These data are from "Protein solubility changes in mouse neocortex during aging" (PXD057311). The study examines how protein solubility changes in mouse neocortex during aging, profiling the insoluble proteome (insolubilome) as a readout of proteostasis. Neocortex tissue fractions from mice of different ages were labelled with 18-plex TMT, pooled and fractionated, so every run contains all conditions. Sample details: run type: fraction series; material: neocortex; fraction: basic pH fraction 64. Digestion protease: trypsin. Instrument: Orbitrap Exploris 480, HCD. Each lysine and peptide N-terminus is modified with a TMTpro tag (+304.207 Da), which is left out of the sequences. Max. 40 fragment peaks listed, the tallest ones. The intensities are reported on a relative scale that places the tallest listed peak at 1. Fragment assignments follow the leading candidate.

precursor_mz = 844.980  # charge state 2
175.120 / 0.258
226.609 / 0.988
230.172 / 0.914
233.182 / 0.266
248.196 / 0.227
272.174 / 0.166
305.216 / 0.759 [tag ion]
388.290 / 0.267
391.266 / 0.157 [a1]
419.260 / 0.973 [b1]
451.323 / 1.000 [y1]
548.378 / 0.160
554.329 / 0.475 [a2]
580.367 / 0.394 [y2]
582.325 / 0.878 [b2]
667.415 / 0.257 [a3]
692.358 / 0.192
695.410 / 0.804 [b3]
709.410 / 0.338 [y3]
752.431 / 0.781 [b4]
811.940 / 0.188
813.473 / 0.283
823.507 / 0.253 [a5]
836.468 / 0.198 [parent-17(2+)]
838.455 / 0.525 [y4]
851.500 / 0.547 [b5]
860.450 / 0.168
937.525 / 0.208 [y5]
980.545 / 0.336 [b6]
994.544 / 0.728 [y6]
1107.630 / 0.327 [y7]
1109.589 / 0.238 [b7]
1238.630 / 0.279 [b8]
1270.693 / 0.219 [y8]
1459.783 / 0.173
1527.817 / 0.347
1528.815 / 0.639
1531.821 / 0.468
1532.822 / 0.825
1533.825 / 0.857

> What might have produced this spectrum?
{"NYLGVEEEK": 0.99}

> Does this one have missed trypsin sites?
No.

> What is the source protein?
Zinc transporter ZIP10 (Slc39a10, Q6P5F6), residues 597 to 605.